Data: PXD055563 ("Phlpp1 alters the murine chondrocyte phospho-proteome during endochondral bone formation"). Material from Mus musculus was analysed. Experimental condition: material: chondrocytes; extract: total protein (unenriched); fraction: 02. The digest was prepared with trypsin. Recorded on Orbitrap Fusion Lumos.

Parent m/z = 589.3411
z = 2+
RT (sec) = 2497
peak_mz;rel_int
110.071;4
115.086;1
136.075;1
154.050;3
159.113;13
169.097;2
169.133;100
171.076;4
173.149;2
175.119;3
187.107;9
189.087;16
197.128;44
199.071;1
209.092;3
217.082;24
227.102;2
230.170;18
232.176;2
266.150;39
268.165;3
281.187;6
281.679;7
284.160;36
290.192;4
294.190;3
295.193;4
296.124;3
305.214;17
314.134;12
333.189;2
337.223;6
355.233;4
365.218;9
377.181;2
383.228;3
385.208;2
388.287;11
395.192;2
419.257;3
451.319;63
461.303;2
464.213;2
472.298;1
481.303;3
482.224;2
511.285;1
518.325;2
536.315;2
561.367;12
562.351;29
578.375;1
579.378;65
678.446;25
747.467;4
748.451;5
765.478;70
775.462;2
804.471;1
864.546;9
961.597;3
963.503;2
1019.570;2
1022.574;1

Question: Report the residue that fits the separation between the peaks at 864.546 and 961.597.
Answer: With a residue mass of 97.053, proline (P) matches the gap of 97.051.

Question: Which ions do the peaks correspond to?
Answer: 169.133 = internal PV-CO, 765.478 = y(4), 579.378 = y(2), 451.319 = y(1), 197.128 = internal PV, 266.150 = internal PVS-H2O, 284.160 = internal PVS, 562.351 = y(2)-NH3, 678.446 = y(3), 217.082 = b(2), 305.214 = tag ion, 189.087 = a(2), 159.113 = internal VS-CO, 314.134 = b(3), 561.367 = y(2)-H2O, 864.546 = y(5), 187.107 = internal VS, 748.451 = y(4)-NH3, 747.467 = y(4)-H2O, 296.124 = b(3)-H2O, 961.597 = y(6), 481.303 = y(6)++, 383.228 = internal PVSV, 209.092 = internal EP-H2O, 227.102 = internal EP, 395.192 = b(4)-H2O, 482.224 = b(5)-H2O, 169.097 = internal VS-H2O, 472.298 = y(6)-H2O++, 511.285 = internal PVSVQ, 199.071 = b(2)-H2O

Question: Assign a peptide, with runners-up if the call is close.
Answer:
- SEPVSVQK[TMTpro], confident, 99%